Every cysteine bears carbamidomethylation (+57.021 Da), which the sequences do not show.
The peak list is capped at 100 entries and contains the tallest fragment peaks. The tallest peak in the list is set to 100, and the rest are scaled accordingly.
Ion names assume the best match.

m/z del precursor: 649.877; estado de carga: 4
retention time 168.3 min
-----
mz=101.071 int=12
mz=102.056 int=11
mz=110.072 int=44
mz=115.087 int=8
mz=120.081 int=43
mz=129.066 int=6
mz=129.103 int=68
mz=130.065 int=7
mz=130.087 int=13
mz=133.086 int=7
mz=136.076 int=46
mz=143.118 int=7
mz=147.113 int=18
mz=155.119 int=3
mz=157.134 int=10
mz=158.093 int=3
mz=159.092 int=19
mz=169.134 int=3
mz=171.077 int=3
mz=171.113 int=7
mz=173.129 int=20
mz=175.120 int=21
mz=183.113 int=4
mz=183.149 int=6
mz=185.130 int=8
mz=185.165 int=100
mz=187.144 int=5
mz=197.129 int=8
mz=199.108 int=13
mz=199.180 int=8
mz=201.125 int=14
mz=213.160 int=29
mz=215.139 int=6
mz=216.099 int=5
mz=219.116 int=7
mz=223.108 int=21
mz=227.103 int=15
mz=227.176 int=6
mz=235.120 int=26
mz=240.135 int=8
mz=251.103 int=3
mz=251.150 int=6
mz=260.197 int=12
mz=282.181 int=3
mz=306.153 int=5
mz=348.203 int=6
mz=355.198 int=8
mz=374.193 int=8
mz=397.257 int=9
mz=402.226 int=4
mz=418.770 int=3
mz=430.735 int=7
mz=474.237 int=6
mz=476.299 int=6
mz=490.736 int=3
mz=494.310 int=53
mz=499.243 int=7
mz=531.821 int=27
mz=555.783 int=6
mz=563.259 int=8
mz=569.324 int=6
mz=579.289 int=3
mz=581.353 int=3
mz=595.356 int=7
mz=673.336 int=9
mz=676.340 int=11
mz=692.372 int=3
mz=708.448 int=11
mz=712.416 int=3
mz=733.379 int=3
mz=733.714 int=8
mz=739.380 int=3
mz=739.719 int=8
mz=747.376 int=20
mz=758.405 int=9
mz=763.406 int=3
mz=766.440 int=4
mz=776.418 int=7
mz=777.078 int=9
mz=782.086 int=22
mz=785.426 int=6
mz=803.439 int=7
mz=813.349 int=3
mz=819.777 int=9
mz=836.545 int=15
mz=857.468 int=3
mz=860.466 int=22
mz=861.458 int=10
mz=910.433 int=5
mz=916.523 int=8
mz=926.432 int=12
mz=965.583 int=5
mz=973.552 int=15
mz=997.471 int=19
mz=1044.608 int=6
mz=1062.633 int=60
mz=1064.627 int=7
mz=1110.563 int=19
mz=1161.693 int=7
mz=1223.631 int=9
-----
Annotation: 147.113 y1 +K | 260.197 y2 +L | 397.257 y3 +H | 494.310 y4 +P | 595.356 y5 +T | 708.448 y6 +L | 836.545 y7 +K | 418.770 y7²⁺ | 965.583 y8 +E | 1062.633 y9 +P | 531.821 y9²⁺ | 1161.693 y10 +V | 581.353 y10²⁺ | 766.440 y20³⁺ | 213.160 b2 +VL | 129.103 y1-H2O | 130.087 y1-NH3 | 476.299 y4-H2O | 282.181 b3-H2O | 185.165 a2 | 348.203 int. PHL | 355.198 int. PEK | 563.259 int. PAHEQ | 676.340 int. PAHEQI | 101.071 immonium Q | 102.056 immonium E | 110.072 immonium H | 136.076 immonium Y
Likeliest peptide: VLSYPAHEQIALLVPEKLTPHLK (firm)
Modifications: none | Molecular formula: C122H198N30O32 | Share of listed intensity explained: 48% | Cleavages seen: 12 of 22 | From protein: Endoplasmic reticulum aminopeptidase 2 (ERAP2, Q6P179) | Residues: 139-161 | Residues the ladder does not order: V1-L2, Y4-L13

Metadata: Species of origin: Homo sapiens. Enzyme used for proteolysis: trypsin. Which fragmentation method? HCD.